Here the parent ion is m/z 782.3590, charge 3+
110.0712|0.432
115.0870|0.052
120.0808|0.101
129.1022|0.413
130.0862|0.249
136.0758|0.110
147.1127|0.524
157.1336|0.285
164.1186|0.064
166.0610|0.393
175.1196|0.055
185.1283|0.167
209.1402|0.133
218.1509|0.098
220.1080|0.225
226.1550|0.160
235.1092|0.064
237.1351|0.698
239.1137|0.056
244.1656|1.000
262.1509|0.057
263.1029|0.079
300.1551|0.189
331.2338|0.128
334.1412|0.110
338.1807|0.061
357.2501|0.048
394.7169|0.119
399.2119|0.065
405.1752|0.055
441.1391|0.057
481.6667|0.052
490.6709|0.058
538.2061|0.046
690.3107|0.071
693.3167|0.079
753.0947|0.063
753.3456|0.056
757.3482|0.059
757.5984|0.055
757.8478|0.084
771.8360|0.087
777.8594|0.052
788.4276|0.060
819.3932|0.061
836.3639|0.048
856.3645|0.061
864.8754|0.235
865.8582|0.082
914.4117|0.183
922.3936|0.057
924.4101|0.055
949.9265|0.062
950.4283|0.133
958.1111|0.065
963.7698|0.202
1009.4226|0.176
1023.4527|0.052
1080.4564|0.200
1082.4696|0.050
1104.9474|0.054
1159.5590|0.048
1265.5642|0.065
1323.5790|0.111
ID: ALDFAVGEYNK(+57.02)ASNDMYHSR (90%)
Modifications: carbamidomethylation on K11
Theoretical neutral mass: 2344.0542 Da
Share of listed intensity explained: 34%
Bonds covered: 16 of 19
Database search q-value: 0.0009
Species: Homo sapiens
Precursor neutral mass: 2344.055 Da
Order not fixed by the main ion series: A1-L2, N14-D15, M16-Y17
Fragment ions:
  110.07 Imm-H
  120.08 Imm-F
  136.08 Imm-Y
  157.13 a2
  175.12 y1
  185.13 b2
  262.15 y2
  300.16 b3
  334.14 int DFA
  399.21 y3
  690.31 y11++
  693.32 y5
  771.84 y12++
  836.36 y13++
  856.36 y14-NH3++
  864.88 y14++
  914.41 y15++
  922.39 y7
  949.93 y16++
  950.43 y16++ isotope
  1009.42 y8
  1023.45 y17++
  1080.46 y9
  1265.56 y10

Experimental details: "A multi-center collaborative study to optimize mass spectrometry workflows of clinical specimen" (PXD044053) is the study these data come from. The sample was taken from Homo sapiens. The digest was prepared with trypsin. The data were collected using HCD fragmentation.